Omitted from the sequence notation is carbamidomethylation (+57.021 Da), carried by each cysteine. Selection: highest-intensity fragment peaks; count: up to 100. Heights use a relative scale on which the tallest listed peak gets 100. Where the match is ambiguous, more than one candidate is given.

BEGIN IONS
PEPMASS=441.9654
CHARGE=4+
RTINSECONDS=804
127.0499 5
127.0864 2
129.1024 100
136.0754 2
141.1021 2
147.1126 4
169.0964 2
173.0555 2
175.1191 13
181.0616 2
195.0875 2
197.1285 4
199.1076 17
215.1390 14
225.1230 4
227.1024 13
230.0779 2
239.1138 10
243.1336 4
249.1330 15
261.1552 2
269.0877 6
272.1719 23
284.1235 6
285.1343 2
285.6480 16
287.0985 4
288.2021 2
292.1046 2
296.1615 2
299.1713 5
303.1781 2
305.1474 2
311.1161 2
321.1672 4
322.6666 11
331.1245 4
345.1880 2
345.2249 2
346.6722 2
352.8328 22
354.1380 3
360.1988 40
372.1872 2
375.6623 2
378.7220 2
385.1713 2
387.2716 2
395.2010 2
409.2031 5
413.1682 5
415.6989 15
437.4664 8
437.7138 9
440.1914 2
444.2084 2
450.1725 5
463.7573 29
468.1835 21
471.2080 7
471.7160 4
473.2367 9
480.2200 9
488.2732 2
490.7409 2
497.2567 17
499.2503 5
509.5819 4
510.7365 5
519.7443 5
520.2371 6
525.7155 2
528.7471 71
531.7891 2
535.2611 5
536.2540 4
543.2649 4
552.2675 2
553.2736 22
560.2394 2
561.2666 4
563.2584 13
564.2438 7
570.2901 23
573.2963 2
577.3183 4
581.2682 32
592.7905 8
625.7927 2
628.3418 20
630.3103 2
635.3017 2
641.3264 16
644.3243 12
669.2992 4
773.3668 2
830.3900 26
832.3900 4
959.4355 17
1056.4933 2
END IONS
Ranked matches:
1. HTDNLKPEGEFHGQR | 99%
Elemental formula: C75H113N25O25 | Precursor error: -0.8 ppm | Bond coverage: 14 of 14 | Source protein: Uncharacterized protein (NEZAVI_LOCUS3782, A0A9P0H2R7) | Location: 5943-5957 | Taxon: Nezara viridula | Order not shown by the fragments: none
Peak assignments:
175.1191  y(1)
195.0875  int. HG
199.1076  int. PE-CO
227.1024  int. PE
230.0779  int. DN
239.1138  b(2)
249.1330  y(4)^2+
284.1235  int. PEG
285.1343  int. FH
303.1781  y(2)
322.6666  y(5)^2+
331.1245  int. TDN
346.6722  b(6)-NH3^2+
352.8328  y(9)^3+
354.1380  b(3)
360.1988  y(3)
395.2010  b(7)-NH3^2+
413.1682  int. PEGE
415.6989  y(7)^2+
437.4664  precursor-H2O^4+
437.7138  precursor-NH3^4+
440.1914  a(4)
444.2084  int. TDNL
450.1725  b(4)-H2O
468.1835  b(4)
480.2200  y(8)^2+
497.2567  y(4)
509.5819  y(13)^3+
519.7443  y(9)-H2O^2+
520.2371  y(9)-NH3^2+
528.7471  y(9)^2+
543.2649  y(14)^3+
553.2736  a(5)
561.2666  b(10)^2+
563.2584  b(5)-H2O
564.2438  b(5)-NH3
581.2682  b(5)
592.7905  y(10)^2+
625.7927  b(11)-H2O^2+
644.3243  y(5)
773.3668  y(6)
830.3900  y(7)
959.4355  y(8)
1056.4933  y(9)

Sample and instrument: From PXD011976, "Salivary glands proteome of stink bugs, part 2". The origin of the sample is Nezara viridula. The proteins were cleaved with trypsin. MS/MS acquired on Q Exactive Plus.